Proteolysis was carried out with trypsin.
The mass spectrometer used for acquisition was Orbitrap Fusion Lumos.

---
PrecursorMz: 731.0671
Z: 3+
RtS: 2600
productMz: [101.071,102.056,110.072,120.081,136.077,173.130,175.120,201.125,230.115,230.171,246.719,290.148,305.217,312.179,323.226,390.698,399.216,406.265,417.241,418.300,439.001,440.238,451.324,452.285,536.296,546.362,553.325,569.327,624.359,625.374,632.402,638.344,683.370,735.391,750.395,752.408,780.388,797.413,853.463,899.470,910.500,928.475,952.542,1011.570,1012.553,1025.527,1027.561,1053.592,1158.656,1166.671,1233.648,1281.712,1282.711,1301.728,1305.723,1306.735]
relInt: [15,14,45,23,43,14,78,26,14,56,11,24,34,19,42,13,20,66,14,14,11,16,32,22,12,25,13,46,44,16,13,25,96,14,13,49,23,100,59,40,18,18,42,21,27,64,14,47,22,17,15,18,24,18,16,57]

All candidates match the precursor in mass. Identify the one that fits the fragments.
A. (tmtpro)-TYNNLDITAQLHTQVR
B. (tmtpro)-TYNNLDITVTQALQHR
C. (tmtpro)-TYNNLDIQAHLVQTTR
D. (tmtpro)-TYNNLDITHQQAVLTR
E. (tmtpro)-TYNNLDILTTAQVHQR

(tmtpro)-TYNNLDITVTQALQHR, option B. Matched b and y ions: 11 for A, 16 for B, 10 for C, 11 for D and 11 for E.

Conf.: 0.99
Annotated peaks: 175.120 is y(1) | 312.179 is y(2) | 440.238 is y(3) | 553.325 is y(4) | 624.359 is y(5) | 853.463 is y(7) | 952.542 is y(8) | 1053.592 is y(9) | 1166.671 is y(10) | 1281.712 is y(11) | 406.265 is b(1) | 569.327 is b(2) | 683.370 is b(3) | 797.413 is b(4) | 910.500 is b(5) | 1025.527 is b(6) | 536.296 is y(4)-NH3 | 735.391 is y(6)-NH3 | 780.388 is b(4)-NH3 | 173.130 is internal TV-CO | 201.125 is internal TV | 230.115 is internal TQ | 101.071 is imm(Q) | 110.072 is imm(H) | 136.077 is imm(Y) | 305.217 is cleaved tag | 1282.711 is y(11) M+1